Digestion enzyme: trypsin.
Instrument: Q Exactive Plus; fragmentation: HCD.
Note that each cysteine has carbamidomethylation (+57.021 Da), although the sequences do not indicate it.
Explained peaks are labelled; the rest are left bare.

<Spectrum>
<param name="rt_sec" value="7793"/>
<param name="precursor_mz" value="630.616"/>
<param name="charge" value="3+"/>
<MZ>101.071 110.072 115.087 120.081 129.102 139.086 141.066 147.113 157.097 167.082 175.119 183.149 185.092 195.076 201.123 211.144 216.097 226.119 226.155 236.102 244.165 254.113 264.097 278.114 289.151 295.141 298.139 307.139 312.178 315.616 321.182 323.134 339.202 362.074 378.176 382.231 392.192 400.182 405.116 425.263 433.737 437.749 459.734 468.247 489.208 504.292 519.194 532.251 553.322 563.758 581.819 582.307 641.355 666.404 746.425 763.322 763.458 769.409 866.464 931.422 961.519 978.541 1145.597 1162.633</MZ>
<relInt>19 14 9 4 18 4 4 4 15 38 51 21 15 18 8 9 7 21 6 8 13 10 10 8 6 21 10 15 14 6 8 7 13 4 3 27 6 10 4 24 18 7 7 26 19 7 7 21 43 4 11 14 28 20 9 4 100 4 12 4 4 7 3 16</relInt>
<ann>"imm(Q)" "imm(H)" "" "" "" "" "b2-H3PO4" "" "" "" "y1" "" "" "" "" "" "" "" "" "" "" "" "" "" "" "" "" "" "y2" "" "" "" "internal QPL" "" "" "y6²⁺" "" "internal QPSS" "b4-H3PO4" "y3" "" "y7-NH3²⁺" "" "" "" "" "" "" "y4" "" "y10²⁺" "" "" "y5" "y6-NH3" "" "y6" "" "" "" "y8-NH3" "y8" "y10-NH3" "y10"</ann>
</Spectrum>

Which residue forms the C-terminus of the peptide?
R, that is, arginine.

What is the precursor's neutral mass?
1888.826 Da, where the mass equals 3 times (m/z − 1.00728).

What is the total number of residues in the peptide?
Number of residues: 16.

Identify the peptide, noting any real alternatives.
1. AS[Phospho]PS[Phospho]PQPSSQPLQIHR	0.99

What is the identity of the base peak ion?
m/z 763.458 is assigned as y6, that is, the last 6 residues (PLQIHR), charge 1+.

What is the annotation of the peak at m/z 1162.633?
m/z 1162.633, ion y10, the last 10 residues (PSSQPLQIHR), charge 1+.

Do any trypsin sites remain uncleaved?
No missed cleavages.

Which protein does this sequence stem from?
Echinoderm microtubule-associated protein-like 4 (EML4, Q9HC35), residues 143 to 158.